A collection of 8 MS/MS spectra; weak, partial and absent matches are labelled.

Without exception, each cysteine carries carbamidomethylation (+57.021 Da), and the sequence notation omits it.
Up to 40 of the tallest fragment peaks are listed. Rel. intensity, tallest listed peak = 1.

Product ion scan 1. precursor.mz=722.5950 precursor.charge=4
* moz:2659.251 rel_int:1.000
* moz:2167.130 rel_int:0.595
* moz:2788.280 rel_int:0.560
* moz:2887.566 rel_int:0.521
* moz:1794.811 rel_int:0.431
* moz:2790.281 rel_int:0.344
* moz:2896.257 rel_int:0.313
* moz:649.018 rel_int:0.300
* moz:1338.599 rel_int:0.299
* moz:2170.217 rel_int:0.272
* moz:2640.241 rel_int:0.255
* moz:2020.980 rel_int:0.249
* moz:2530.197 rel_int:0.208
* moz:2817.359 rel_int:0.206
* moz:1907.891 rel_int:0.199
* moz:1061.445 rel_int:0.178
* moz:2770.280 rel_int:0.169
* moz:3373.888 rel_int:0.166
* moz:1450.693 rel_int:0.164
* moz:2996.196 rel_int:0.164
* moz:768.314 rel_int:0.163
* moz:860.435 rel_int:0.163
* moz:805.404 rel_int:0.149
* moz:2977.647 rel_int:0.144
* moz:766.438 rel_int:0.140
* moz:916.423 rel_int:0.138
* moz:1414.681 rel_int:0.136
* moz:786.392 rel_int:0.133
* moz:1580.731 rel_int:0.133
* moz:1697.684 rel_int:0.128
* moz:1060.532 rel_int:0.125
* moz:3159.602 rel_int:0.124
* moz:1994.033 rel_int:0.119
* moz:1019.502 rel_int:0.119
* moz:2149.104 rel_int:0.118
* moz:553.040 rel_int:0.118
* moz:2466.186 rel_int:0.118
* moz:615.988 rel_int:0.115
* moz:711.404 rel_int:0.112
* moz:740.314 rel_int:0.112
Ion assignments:
m/z 2659.251: y23
m/z 2788.280: y24
m/z 1794.811: y15
m/z 2020.980: y17
m/z 2530.197: y22
m/z 1907.891: y16
m/z 1061.445: y8
m/z 2770.280: y24-H2O
m/z 1450.693: y11
m/z 768.314: b7
m/z 786.392: y6
m/z 1060.532: y18++
m/z 740.314: a7
Shortlist: {"VEESGEHVILGTGELYLDCVM[Oxidation]HDLR": "good, 90%"}

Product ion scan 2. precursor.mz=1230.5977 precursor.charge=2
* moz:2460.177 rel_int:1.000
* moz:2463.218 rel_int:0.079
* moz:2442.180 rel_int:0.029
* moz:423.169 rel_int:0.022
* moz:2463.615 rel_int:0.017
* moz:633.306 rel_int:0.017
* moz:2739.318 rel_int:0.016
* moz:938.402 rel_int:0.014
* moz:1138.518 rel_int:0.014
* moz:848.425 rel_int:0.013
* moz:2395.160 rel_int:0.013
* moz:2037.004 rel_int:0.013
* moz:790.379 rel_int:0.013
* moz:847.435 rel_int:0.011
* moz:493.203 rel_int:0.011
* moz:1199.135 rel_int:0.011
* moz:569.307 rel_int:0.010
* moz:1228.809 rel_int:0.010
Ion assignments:
m/z 2460.177: parent
m/z 423.169: b4
m/z 633.306: b6
m/z 938.402: y8
m/z 1138.518: y10
m/z 847.435: b8
m/z 493.203: y4
m/z 569.307: b6-CH4SO
Shortlist: {"FAGM[Oxidation]PITLTVSTSSLNLM[Oxidation]AADCK": "good, 90%"}

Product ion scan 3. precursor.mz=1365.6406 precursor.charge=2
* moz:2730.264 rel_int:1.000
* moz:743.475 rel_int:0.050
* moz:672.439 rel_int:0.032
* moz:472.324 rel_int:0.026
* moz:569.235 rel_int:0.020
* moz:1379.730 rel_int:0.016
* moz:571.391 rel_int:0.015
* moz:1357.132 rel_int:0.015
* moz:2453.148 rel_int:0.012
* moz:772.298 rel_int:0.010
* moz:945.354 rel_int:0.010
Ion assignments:
m/z 2730.264: parent
m/z 743.475: y7
m/z 672.439: y6
m/z 472.324: y4
m/z 569.235: b4
m/z 1379.730: y12
m/z 571.391: y5
m/z 1357.132: parent-NH3++
m/z 2453.148: y22
m/z 945.354: b8
Shortlist: {"YNYQSDSSGSYVFECTVATVLALR": "good, 90%"}

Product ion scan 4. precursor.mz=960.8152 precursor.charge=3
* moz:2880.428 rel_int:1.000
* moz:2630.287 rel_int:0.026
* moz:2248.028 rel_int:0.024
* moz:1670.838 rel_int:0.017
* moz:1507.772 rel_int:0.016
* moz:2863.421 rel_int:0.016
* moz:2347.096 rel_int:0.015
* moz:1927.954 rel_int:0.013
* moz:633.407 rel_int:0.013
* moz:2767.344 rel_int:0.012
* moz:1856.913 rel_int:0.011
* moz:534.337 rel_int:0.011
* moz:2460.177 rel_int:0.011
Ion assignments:
m/z 2880.428: parent
m/z 2630.287: y23
m/z 2248.028: y19
m/z 1670.838: b16
m/z 1507.772: b15
m/z 2347.096: y20
m/z 1927.954: b18
m/z 633.407: b6
m/z 2767.344: y24
m/z 1856.913: b17
m/z 534.337: b5
m/z 2460.177: y21
Shortlist: {"LHAVLVHEGQASAGHYWAYIYNQPR": "good, 90%"}

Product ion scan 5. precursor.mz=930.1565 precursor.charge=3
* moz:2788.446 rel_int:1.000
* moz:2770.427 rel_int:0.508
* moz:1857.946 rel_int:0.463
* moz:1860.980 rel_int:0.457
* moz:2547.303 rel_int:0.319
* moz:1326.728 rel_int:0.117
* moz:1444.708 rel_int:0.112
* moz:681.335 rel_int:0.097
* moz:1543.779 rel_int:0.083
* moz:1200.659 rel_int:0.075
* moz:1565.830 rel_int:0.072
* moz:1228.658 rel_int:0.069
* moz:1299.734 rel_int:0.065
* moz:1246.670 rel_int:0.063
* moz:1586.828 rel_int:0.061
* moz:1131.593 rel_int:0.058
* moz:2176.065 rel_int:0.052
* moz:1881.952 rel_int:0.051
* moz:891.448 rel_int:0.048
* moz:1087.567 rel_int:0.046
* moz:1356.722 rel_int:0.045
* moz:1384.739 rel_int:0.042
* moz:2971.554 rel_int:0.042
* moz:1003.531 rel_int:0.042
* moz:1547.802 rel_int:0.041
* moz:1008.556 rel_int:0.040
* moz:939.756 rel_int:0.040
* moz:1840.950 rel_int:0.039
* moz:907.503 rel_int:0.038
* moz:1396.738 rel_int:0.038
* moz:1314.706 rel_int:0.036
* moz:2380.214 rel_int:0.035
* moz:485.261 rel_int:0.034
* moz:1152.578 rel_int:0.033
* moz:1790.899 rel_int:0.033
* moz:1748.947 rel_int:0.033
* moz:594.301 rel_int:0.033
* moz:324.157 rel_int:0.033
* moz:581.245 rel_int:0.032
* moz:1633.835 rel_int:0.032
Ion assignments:
m/z 2788.446: parent
m/z 2547.303: y21
m/z 1326.728: b11-H2O
m/z 1444.708: y12
m/z 681.335: y5
m/z 1543.779: y13
m/z 1228.658: b10-NH3
m/z 1881.952: b16
m/z 1384.739: b12-NH3
m/z 1547.802: b13-NH3
m/z 1008.556: y8
m/z 907.503: y7
m/z 594.301: y4
Shortlist: {"QLPAHKFYFLVGYSETLLSHFYK": "good, 90%"}

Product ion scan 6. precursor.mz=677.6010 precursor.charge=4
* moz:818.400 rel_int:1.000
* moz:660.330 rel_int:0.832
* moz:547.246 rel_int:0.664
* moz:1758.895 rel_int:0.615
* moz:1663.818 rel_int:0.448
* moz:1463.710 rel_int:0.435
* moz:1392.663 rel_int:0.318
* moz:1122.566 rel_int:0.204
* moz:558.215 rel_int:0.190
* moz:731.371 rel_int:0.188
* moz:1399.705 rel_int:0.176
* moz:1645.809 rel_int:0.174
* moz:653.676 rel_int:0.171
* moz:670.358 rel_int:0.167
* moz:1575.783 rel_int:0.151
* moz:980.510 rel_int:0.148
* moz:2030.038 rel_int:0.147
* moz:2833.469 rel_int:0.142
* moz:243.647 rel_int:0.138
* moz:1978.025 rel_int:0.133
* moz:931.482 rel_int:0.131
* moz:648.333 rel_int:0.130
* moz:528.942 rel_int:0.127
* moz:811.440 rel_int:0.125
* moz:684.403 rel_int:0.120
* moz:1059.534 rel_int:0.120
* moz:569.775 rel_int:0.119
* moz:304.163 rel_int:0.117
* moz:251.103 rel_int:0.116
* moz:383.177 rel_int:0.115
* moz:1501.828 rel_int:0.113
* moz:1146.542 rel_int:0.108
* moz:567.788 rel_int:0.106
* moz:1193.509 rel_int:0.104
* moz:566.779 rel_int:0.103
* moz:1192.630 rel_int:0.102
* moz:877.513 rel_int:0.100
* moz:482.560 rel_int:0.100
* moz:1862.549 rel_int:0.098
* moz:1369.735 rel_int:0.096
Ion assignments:
m/z 818.400: y7
m/z 660.330: y5
m/z 547.246: y4
m/z 1758.895: b16-H2O
m/z 1663.818: b15
m/z 1463.710: b13
m/z 1392.663: b12
m/z 731.371: y6
m/z 1399.705: b13-CH4SO
m/z 1645.809: b15-H2O
m/z 980.510: b18-NH3++
m/z 2030.038: b19-H2O
m/z 931.482: y8
m/z 304.163: y2
Shortlist: {"M[Oxidation]EGLLHYINPAHAISLLSALNEER": "good, 90%"}

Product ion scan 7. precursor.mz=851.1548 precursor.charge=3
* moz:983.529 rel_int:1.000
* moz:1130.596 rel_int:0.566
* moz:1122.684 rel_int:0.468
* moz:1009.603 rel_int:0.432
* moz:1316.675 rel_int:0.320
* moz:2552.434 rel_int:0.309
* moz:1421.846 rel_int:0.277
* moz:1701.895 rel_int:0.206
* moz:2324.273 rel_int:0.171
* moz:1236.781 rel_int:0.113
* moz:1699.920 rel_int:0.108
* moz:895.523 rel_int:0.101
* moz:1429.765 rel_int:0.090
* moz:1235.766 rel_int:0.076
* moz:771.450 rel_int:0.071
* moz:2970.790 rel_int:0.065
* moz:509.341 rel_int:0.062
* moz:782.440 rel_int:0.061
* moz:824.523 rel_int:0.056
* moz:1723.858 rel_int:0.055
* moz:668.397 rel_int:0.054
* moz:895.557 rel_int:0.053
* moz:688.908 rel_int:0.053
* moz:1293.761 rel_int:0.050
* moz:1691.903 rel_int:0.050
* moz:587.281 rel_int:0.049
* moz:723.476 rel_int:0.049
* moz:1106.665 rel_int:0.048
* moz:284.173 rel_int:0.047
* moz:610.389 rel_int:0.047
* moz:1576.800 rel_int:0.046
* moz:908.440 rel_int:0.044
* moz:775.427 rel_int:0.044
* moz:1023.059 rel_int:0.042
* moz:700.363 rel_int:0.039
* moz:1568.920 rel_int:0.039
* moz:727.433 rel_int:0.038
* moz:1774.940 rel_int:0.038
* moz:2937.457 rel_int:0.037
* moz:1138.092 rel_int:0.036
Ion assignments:
m/z 983.529: y8
m/z 1130.596: y9
m/z 1122.684: b11
m/z 1009.603: b10
m/z 1316.675: y10
m/z 1421.846: b13
m/z 2324.273: y20
m/z 1429.765: y11
m/z 1235.766: b12
m/z 771.450: y6
m/z 509.341: b5
m/z 824.523: b8
m/z 895.557: b9
m/z 587.281: int(PDNFL)
m/z 723.476: b7
m/z 284.173: y2
m/z 610.389: b6
m/z 775.427: y20+++
m/z 700.363: int(PDNFLI)
m/z 1568.920: b14
Shortlist: {"KVPAITLTANIIWFPDNFLIHK": "firm, 99%"}

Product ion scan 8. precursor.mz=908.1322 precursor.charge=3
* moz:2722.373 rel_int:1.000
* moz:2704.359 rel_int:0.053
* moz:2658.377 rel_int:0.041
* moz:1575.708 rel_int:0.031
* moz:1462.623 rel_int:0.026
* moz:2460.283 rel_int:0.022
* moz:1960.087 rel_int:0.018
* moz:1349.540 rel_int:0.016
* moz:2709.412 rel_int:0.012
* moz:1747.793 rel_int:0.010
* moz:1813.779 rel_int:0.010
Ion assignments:
m/z 2722.373: parent
m/z 1575.708: b13
m/z 1462.623: b12
m/z 2460.283: y22
m/z 1349.540: b11
m/z 1747.793: b15
Shortlist: {"FDHM[Oxidation]QQHSGQHLITAVADLLFGLK": "tentative, 60%"}

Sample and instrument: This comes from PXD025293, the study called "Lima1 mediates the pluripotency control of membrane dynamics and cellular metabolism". Sample from Mus musculus. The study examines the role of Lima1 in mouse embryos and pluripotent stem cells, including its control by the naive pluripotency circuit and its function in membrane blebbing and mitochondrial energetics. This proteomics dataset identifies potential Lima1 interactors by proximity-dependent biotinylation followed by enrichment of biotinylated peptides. Proximity-biotinylated lysates (1 mg) digested with LysC/trypsin; biotinylated peptides enriched with anti-biotin antibody beads; C18 Stage tips; nanoElute C18 90 min gradient; timsTOF Pro positive mode PASEF. Digestion enzyme: trypsin. These spectra were measured on timsTOF Pro. Processing: isotope clusters collapsed and converted to charge 1; other peaks left as measured.